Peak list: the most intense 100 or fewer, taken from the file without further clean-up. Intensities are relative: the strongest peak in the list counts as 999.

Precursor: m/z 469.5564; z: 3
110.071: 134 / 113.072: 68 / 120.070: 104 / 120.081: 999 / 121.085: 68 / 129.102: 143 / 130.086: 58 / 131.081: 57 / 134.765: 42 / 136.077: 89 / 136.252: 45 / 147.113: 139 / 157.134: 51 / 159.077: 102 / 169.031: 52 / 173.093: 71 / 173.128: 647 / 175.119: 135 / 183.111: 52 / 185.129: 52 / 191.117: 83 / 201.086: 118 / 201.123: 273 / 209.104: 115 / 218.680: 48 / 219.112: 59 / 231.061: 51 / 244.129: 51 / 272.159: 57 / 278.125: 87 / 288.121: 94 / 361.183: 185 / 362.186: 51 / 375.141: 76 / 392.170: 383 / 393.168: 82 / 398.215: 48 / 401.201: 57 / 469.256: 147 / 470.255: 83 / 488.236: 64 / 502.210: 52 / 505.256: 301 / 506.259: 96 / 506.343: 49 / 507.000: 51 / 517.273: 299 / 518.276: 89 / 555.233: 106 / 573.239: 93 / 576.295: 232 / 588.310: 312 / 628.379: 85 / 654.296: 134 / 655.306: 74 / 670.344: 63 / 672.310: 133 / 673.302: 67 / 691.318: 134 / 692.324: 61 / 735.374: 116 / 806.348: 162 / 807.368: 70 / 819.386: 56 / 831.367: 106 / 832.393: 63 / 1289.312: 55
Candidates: {"SLAESIDDALNCR": "99%"}
Calculated mass: 1405.6507 Da
Mass error: -2.4 ppm
Matched intensity: 37%
Backbone bonds with an ion: 11 of 12
Fragment assignments: 175.119 -> y1; 278.125 -> y2; 392.170 -> y3; 505.256 -> y4; 576.295 -> y5; 691.318 -> y6; 806.348 -> y7; 201.123 -> b2; 272.159 -> b3; 401.201 -> b4; 488.236 -> b5; 831.367 -> b8; 375.141 -> y3-NH3; 673.302 -> y6-H2O; 183.111 -> b2-H2O; 173.128 -> a2; 288.121 -> internal AES; 506.259 -> y4+i; 692.324 -> y6+i

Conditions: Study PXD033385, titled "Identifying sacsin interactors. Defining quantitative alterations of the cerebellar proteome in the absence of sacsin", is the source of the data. Organisms in this study: Homo sapiens and Mus musculus. Mouse cerebellum lysed in 8 M urea, in-solution trypsin digestion, label-free nLC-ESI-MS/MS on Orbitrap Exploris 480; sacsin immunoprecipitation eluates from differentiated SH-SY5Y cells analysed on Q Exactive HF. Conditions of this sample: strain: C57BL/6; material: cerebellum; genotype: wild type; extract: whole tissue lysate (8 M urea); method: Orbitrap Exploris 480. The protease used was trypsin. Fragmentation was carried out by HCD.